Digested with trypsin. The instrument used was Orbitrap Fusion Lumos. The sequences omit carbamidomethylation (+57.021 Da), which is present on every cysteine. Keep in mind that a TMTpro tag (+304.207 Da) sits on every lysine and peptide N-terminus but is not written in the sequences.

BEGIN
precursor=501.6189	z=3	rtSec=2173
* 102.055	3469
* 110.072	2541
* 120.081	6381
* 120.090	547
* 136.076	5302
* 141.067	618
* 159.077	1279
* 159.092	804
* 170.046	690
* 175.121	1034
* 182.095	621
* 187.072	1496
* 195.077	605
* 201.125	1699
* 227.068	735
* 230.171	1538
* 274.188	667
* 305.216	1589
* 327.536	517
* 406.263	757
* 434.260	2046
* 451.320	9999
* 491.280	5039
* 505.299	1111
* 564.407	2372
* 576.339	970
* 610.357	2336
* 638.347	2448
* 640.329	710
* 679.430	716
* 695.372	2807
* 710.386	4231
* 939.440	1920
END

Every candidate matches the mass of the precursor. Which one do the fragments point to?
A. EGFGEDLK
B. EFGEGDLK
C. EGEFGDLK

Answer: A, EGFGEDLK.

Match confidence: confident
Peaks accounted for: Imm-E at 102.06; Imm-F at 120.08; internal GE-CO at 159.08; internal GE at 187.07; tag ion at 305.22; a1+ at 406.26; b1+ at 434.26; y1+ at 451.32; b2+ at 491.28; y2+ at 564.41; a3+ at 610.36; b3+ at 638.35; y3+ at 679.43; b4+ at 695.37; b6+ at 939.44